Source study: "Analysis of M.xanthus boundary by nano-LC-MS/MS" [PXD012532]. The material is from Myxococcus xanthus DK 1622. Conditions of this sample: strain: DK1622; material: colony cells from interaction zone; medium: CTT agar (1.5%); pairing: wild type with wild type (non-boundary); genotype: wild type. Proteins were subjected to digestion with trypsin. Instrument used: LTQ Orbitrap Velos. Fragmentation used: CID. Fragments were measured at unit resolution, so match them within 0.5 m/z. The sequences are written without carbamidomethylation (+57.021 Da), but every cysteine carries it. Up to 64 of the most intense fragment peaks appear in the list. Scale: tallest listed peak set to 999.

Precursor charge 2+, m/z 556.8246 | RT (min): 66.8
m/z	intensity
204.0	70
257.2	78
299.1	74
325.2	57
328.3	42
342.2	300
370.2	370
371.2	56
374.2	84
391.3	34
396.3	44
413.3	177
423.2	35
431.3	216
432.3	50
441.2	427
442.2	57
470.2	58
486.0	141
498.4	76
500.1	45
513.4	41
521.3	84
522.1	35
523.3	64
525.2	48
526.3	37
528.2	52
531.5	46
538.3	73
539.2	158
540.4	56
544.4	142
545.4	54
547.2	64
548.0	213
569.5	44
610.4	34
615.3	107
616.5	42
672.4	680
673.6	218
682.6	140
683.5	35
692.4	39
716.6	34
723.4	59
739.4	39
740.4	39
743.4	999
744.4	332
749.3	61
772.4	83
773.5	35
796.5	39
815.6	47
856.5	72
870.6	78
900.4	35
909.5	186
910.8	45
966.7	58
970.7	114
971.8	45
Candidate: AAGGIAGALGGIGK
Estimated probability: 0.70
Next best: AAGGLAGALGGIGK (confidence 0.25)
Leucine and isoleucine cannot be told apart here.
Measured neutral mass: 1111.635 Da
Fragment matches under the best match: {"257.2": "b4", "342.2": "a5", "370.2": "b5", "371.2": "b5 isotope", "374.2": "y4", "413.3": "a6 or y5-18", "423.2": "b6-18", "431.3": "y5", "432.3": "y5 isotope", "441.2": "b6", "442.2": "b6 isotope", "486.0": "y12(2+)", "498.4": "b7", "521.3": "y13(2+)", "544.4": "y6", "545.4": "y6 isotope", "548.0": "precursor-18(2+)", "569.5": "b8", "615.3": "y7", "616.5": "y7 isotope", "672.4": "y8", "673.6": "y8 isotope", "682.6": "b9", "683.5": "b9 isotope", "739.4": "b10", "743.4": "y9", "744.4": "y9 isotope", "796.5": "b11", "856.5": "y10", "909.5": "b12", "966.7": "b13", "970.7": "y12", "971.8": "y12 isotope"}